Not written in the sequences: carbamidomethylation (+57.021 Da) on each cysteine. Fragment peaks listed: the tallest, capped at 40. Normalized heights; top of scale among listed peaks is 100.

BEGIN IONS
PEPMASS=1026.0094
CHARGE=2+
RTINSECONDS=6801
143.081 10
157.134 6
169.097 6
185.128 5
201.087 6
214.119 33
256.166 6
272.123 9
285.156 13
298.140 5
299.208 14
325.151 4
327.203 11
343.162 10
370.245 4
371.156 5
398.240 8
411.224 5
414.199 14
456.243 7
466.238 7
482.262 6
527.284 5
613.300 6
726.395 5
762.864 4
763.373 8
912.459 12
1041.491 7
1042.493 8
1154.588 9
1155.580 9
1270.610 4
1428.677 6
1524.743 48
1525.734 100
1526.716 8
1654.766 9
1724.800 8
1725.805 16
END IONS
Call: AAAIAEPGTDIEGELFGFSR (high, 99%)
Modifications: none
Calculated monoisotopic mass: 2050.0007 Da
Share of listed intensity explained: 47%
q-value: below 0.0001
Explained peaks: b2 143.081 | b3 214.119 | internal-AAI 256.166 | internal-AEP 298.140 | a4 299.208 | b4 327.203 | a5 370.245 | internal-PGTD 371.156 | b5 398.240 | internal-IAEP 411.224 | y4 466.238 | b6 527.284 | y5 613.300 | y6 726.395 | y14²⁺ 762.864 | y8 912.459 | y9 1041.491 | y9 13C 1042.493 | y10 1154.588 | y14 1524.743 | y16 1724.800

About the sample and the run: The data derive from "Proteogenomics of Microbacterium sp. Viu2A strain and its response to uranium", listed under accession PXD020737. The sample derives from Microbacterium sp. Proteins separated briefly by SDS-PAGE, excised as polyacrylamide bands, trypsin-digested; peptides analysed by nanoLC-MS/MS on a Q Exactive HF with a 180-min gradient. Peptides were produced with trypsin as the protease. The mass spectrometer was Q Exactive HF.